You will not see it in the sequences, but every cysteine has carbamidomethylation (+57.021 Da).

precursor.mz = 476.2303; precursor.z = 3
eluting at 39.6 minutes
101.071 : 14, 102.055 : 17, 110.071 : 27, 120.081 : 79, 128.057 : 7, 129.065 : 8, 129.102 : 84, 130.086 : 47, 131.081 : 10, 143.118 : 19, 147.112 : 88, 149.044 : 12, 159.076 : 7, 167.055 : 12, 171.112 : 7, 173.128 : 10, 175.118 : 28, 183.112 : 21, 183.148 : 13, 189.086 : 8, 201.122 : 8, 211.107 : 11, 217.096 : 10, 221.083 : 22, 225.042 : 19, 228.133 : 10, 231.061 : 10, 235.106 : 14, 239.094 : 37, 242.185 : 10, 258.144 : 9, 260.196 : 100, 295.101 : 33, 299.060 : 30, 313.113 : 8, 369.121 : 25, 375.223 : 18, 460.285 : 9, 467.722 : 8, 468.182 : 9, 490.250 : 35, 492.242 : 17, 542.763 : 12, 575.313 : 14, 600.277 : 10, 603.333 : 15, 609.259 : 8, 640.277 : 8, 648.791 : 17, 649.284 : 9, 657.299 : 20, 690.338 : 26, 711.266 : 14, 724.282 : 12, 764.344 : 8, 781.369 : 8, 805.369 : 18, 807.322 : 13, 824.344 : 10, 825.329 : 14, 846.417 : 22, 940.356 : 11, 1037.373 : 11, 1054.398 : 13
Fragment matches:
m/z 260.196: y2
m/z 147.112: y1
m/z 129.102: y1-H2O
m/z 130.086: y1-NH3
m/z 490.250: y4
m/z 110.071: immonium H
m/z 846.417: y7
m/z 657.299: y11 2+
m/z 375.223: y3
m/z 648.791: y11-NH3 2+
m/z 492.242: y8 2+
m/z 102.055: immonium E
m/z 603.333: y5
m/z 807.322: b7-NH3
m/z 542.763: y9 2+
m/z 211.107: b2-NH3
m/z 228.133: b2
m/z 824.344: b7
m/z 242.185: y2-H2O
m/z 600.277: y10 2+
m/z 468.182: int NDTH
Best hit: LNDTHNELN(deam)DIK - almost certain
Formula: C59H95N17O24 | Calculated monoisotopic mass: 1425.6736 Da | Explained intensity: 47% | Bonds covered: 10 of 11

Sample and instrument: The biological material was derived from Homo sapiens. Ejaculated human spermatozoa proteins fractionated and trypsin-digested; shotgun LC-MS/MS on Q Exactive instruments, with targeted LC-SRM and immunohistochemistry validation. Recorded for this sample: material: ejaculated spermatozoa. For digestion, trypsin was used. Precursor fragmentation: HCD.